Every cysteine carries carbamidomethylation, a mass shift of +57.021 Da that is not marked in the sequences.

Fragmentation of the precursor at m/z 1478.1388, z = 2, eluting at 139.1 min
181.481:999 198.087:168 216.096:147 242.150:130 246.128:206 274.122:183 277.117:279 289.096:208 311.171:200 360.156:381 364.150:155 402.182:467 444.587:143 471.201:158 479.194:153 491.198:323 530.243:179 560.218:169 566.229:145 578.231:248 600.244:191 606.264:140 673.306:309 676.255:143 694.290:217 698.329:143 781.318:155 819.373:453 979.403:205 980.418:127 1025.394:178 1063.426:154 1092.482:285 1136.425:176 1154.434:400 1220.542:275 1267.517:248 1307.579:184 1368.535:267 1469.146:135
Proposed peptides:
- AMFESQSEDELTPFDMSIQCIQSVY [0.90]
Mods: only the fixed ones
Elemental formula: C127H191N29O46S3
Explained intensity: 38%
Backbone bonds with an ion: 7 of 24
Source protein: X-ray repair cross-complementing protein 6 (XRCC6, P12956)
Location: 47-71
Cleavage: one end was not made by the enzyme
Peak identities: internal-PFD = 360.156, internal-FES = 364.150, internal-IQC = 402.182, b_4 = 479.194, internal-PFDM = 491.198, internal-QCIQ = 530.243, b_5 = 566.229, internal-PFDMS = 578.231, b_6 = 694.290, b_7 = 781.318, b_9 = 1025.394, b_10-H2O = 1136.425, b_10 = 1154.434, b_11 = 1267.517, p-H2O²⁺ = 1469.146

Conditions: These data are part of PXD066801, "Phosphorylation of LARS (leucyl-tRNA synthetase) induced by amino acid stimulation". Taxonomy: Homo sapiens. Sample details: strain: HEK293T; material: cells; genotype: overexpression of FLAG-tagged LARS; extract: anti-FLAG affinity purification, in-gel digest of LARS band. Digestion: trypsin. These spectra were measured on Orbitrap Eclipse.